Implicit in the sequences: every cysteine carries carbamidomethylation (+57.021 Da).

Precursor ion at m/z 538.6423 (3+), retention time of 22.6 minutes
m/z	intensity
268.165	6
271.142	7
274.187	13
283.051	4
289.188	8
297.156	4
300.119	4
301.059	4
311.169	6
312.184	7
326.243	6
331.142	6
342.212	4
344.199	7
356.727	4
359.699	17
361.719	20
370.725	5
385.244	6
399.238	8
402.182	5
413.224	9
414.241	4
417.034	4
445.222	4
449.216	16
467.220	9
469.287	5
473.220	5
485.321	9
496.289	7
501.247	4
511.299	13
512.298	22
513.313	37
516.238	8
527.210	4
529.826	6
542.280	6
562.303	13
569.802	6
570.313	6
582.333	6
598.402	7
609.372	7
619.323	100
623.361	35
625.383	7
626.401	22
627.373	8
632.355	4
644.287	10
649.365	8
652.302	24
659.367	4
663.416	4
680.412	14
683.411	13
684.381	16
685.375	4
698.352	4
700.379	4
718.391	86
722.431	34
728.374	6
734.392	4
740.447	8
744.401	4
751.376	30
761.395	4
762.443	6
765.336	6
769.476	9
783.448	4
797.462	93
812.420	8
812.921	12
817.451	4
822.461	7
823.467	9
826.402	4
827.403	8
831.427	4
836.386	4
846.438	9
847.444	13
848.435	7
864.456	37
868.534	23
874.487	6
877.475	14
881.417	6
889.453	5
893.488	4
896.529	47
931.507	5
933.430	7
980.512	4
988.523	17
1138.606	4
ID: GRVTVIGGGVVGLCAAK [almost certain]
Formula: C69H124N22O20S | Theoretical neutral mass: 1612.9083 Da | Mass error: -2.0 ppm | Explained intensity: 53% | Residues the ladder does not order: G1-T4, A15-K17
Explained peaks: {"GGGV internal": 271.142, "y3": 289.188, "GLC internal": 331.142, "b7++": 342.212, "y7++": 359.699, "b8-H2O++": 361.719, "b8++": 370.725, "b9++": 399.238, "GLCA internal": 402.182, "b4": 414.241, "y4": 449.216, "a5": 485.321, "b5-NH3": 496.289, "b5": 513.313, "y5": 562.303, "a6": 598.402, "b6-NH3": 609.372, "y6": 619.323, "b6": 626.401, "b7": 683.411, "y7": 718.391, "b8-H2O": 722.431, "b8": 740.447, "b9": 797.462, "y8": 817.451, "a10": 868.534, "y9": 874.487, "b10": 896.529, "y10": 931.507, "y11": 988.523}
Further peaks fit a co-eluting peptide: VIIVDGASFR, 2+, precursor 538.81. Ions: b3 326.243, y6 652.302, y7 751.376, y8 864.456

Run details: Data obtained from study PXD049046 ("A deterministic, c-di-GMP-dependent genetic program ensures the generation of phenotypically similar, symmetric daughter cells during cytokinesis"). The sample comes from Myxococcus xanthus. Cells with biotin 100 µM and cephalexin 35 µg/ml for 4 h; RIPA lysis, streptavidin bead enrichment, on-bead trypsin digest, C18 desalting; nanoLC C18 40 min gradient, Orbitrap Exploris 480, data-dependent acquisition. The sample: material: cells; treatment: biotin 100 µM and cephalexin 35 µg/ml; time: 4 h; medium: 1% CTT liquid medium; extract: streptavidin enrichment of biotinylated proteins, on-bead tryptic digest. The protease used was trypsin. Instrument = Orbitrap Exploris 480; fragmentation = HCD.